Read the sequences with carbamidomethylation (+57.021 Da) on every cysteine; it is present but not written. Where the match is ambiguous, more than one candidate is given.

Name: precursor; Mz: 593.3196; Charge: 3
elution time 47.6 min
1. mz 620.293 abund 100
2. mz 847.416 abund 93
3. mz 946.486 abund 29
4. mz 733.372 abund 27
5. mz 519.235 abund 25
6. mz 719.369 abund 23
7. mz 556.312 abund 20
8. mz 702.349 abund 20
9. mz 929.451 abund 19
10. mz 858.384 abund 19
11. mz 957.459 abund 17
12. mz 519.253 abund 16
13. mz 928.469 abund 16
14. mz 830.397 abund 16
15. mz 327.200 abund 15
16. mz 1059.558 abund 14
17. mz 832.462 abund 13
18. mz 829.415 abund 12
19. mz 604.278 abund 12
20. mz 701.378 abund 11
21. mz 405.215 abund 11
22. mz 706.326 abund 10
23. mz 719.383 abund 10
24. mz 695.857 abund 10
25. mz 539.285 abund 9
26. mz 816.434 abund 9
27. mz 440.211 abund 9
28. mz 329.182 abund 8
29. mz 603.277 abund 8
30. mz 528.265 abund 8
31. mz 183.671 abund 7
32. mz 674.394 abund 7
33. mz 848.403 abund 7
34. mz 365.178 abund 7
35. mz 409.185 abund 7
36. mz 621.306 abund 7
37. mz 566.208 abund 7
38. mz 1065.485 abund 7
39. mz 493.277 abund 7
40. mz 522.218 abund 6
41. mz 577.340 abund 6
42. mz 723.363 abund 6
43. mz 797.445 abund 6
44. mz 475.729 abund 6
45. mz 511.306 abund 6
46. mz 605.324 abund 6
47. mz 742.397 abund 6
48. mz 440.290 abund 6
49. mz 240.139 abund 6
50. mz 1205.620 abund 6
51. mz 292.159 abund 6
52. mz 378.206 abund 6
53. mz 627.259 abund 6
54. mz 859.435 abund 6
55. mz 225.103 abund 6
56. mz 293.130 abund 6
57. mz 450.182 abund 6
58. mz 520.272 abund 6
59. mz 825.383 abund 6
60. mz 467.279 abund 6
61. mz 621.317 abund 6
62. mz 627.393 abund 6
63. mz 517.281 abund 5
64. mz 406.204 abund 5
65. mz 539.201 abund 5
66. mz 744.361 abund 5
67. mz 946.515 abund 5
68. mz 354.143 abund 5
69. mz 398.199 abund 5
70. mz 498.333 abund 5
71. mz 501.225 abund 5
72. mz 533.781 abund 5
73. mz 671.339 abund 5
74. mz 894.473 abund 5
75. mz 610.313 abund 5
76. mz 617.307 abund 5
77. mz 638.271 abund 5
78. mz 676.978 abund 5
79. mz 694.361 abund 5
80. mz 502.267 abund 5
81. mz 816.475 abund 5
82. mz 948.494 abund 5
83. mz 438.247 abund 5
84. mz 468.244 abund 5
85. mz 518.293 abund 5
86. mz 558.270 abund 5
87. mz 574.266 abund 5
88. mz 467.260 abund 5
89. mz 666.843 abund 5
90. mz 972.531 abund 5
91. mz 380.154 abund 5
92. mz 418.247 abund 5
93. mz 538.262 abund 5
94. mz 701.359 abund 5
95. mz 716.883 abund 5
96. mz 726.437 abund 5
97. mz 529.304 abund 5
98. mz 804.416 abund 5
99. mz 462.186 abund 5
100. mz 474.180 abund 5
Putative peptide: NLVTGAYLVNITDEAGK
Match confidence: 0.99
Modified residues: none; Chemical formula: C78H128N20O27; Monoisotopic mass: 1776.9258 Da; Precursor mass error: +6.3 ppm; Share of listed intensity explained: 50%; Bond coverage: 8 of 16; Taxon: Chryseobacterium nematophagum; Measured neutral mass: 1776.937 Da
Explained peaks:
327.200 → b3
329.182 → NIT internal
405.215 → GAYL internal
467.260 → b5-H2O
468.244 → b5-NH3
501.225 → y5-H2O
519.235 → y5
539.285 → b6-NH3
556.312 → b6
620.293 → y6
666.843 → y13-H2O++
701.359 → b7-H2O
702.349 → b7-NH3
719.369 → b7
733.372 → y7
829.415 → y8-H2O
830.397 → y8-NH3
832.462 → b8
847.416 → y8
928.469 → y9-H2O
929.451 → y9-NH3
946.486 → y9
1059.558 → y10
1205.620 → y11-NH3

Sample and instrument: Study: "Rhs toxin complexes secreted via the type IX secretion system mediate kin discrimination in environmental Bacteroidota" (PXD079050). The sample originates from Chryseobacterium nematophagum. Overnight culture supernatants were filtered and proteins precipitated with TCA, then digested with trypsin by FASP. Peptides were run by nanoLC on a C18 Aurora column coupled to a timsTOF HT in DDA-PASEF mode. The enzyme used for digestion was trypsin. The instrument used was timsTOF HT.